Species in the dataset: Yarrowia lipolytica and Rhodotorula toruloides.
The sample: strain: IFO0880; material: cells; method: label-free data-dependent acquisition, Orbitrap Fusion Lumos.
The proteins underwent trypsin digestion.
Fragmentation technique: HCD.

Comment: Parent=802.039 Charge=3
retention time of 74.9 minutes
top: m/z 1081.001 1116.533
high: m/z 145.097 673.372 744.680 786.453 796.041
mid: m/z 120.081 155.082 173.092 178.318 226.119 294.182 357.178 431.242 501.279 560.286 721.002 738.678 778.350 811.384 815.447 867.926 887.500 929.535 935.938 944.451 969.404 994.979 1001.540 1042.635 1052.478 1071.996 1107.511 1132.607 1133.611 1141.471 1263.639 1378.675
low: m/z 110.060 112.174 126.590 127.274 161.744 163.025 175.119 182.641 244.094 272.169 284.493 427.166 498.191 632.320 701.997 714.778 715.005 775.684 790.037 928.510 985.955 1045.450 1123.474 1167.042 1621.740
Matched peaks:
m/z 294.18: y2
m/z 431.24: y3
m/z 560.29: y4
m/z 673.37: y5
m/z 786.45: y6
m/z 887.50: y7
m/z 1001.54: y8
m/z 501.28: y8^2
m/z 1263.64: y10
m/z 632.32: y10^2
m/z 1378.68: y11
m/z 1621.74: y14
m/z 811.38: y14^2
m/z 867.93: y15^2
m/z 944.45: y16^2
m/z 994.98: y17^2
m/z 1052.48: y18^2
m/z 1081.00: y19^2
m/z 721.00: y19^3
m/z 1116.53: y20^2
m/z 744.68: y20^3
m/z 1167.04: y21^2
m/z 173.09: b2
m/z 1141.47: b12
m/z 935.94: y16-17^2
m/z 985.96: y17-18^2
m/z 1072.00: y19-18^2
m/z 1107.51: y20-18^2
m/z 155.08: b2-18
m/z 226.12: b3-18
m/z 1123.47: b12-18
m/z 145.10: a2
m/z 796.04: p-18^3
m/z 244.09: internal AGD
m/z 357.18: internal LGGE
m/z 120.08: imm F
Sequence: ATAGDTH[Oxidation]LGGEDFDNTLLEHFK
Conf.: strong
Modified residues: oxidation on H7
Share of listed intensity explained: 76%
Bond coverage: 17 of 21
Order not shown by the fragments: G9-E11, F13-D14, F21-K22